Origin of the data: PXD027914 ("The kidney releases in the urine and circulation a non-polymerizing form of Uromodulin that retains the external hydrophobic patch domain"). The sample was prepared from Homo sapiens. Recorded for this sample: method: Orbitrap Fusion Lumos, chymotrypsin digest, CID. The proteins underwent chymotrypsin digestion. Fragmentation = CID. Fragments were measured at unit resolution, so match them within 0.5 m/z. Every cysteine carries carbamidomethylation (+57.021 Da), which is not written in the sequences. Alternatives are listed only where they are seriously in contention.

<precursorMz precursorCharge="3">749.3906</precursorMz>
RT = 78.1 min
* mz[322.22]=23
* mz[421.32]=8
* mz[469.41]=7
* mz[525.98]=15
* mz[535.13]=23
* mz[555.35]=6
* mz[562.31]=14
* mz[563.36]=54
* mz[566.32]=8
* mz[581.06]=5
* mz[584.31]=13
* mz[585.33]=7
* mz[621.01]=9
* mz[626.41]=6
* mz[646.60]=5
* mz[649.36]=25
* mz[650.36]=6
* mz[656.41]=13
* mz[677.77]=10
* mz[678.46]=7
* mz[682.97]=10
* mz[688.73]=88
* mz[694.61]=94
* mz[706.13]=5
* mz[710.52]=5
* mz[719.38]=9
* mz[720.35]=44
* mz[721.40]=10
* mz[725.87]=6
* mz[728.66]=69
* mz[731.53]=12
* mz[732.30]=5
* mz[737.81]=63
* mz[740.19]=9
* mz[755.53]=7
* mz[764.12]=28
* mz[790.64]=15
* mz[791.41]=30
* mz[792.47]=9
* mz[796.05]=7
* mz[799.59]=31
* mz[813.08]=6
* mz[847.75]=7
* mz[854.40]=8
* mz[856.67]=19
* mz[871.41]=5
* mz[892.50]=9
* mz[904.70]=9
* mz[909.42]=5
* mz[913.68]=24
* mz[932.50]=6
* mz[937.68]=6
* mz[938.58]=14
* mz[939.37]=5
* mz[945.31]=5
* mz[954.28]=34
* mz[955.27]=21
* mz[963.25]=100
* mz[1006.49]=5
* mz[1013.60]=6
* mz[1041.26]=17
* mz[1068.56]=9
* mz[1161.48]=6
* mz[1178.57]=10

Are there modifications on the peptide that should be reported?
Negative.

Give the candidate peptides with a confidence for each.
SLRVEAPTTLGDNTAANNVRF (99%)

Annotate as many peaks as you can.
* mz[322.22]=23 [y2]
* mz[421.32]=8 [y3]
* mz[469.41]=7 [?]
* mz[525.98]=15 [b10-H2O++]
* mz[535.13]=23 [b10++ or y4]
* mz[555.35]=6 [?]
* mz[562.31]=14 [?]
* mz[563.36]=54 [b11++]
* mz[566.32]=8 [?]
* mz[581.06]=5 [?]
* mz[584.31]=13 [?]
* mz[585.33]=7 [?]
* mz[621.01]=9 [b12++]
* mz[626.41]=6 [?]
* mz[646.60]=5 [y12++]
* mz[649.36]=25 [y5]
* mz[650.36]=6 [y5 M+1]
* mz[656.41]=13 [b6]
* mz[677.77]=10 [b13++]
* mz[678.46]=7 [?]
* mz[682.97]=10 [y19+++]
* mz[688.73]=88 [?]
* mz[694.61]=94 [b20+++]
* mz[706.13]=5 [?]
* mz[710.52]=5 [?]
* mz[719.38]=9 [b14-H2O++]
* mz[720.35]=44 [y6]
* mz[721.40]=10 [y6 M+1]
* mz[725.87]=6 [?]
* mz[728.66]=69 [b14++]
* mz[731.53]=12 [?]
* mz[732.30]=5 [?]
* mz[737.81]=63 [?]
* mz[740.19]=9 [?]
* mz[755.53]=7 [?]
* mz[764.12]=28 [b15++]
* mz[790.64]=15 [b16-H2O++]
* mz[791.41]=30 [y7]
* mz[792.47]=9 [y7 M+1]
* mz[796.05]=7 [y15++]
* mz[799.59]=31 [b16++]
* mz[813.08]=6 [?]
* mz[847.75]=7 [?]
* mz[854.40]=8 [b8]
* mz[856.67]=19 [b17++]
* mz[871.41]=5 [?]
* mz[892.50]=9 [y8]
* mz[904.70]=9 [?]
* mz[909.42]=5 [?]
* mz[913.68]=24 [b18++]
* mz[932.50]=6 [?]
* mz[937.68]=6 [?]
* mz[938.58]=14 [b9-NH3]
* mz[939.37]=5 [?]
* mz[945.31]=5 [?]
* mz[954.28]=34 [?]
* mz[955.27]=21 [?]
* mz[963.25]=100 [b19++]
* mz[1006.49]=5 [y9]
* mz[1013.60]=6 [?]
* mz[1041.26]=17 [b20++]
* mz[1068.56]=9 [b10]
* mz[1161.48]=6 [y11-NH3]
* mz[1178.57]=10 [y11]

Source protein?
Vitelline membrane outer layer protein 1 homolog (VMO1, Q7Z5L0), residues 124 to 144.